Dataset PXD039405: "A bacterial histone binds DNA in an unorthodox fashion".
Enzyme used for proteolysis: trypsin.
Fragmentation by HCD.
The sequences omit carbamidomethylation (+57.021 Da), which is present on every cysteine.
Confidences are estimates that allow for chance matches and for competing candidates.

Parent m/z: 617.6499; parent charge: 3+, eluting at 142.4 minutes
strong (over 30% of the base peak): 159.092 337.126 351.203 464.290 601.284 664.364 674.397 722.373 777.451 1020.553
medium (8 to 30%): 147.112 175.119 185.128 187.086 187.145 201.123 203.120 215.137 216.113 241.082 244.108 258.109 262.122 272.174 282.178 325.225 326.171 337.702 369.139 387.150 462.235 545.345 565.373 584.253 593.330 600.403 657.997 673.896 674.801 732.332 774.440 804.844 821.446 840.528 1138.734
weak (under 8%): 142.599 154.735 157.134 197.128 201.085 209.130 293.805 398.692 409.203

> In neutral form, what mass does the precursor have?
(m/z − 1.00728) × 3 = 1849.928 Da.

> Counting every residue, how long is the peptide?
Number of residues: 16.

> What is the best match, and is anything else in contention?
LTEEQMVGWLAELGFK 0.99

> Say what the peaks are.
y1 (147.112), y3 (351.203), y4 (464.290), y5 (593.330), y6 (664.364), y7 (777.451), y9 (1020.553), b2 (215.137), b5 (601.284), b6 (732.332), b2-H2O (197.128), b3-H2O (326.171), b5-NH3 (584.253), a2 (187.145), internal LA-CO (157.134), internal LA (185.128), internal AE (201.085), internal GW-CO (216.113), internal GW (244.108), internal EQ (258.109), internal EEQ-H2O (369.139), internal EEQ (387.150), immonium W (159.092)

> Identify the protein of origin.
Ribosomal RNA small subunit methyltransferase A (rsmA, Q6MQ47, Bdellovibrio bacteriovorus), residues 236 to 251.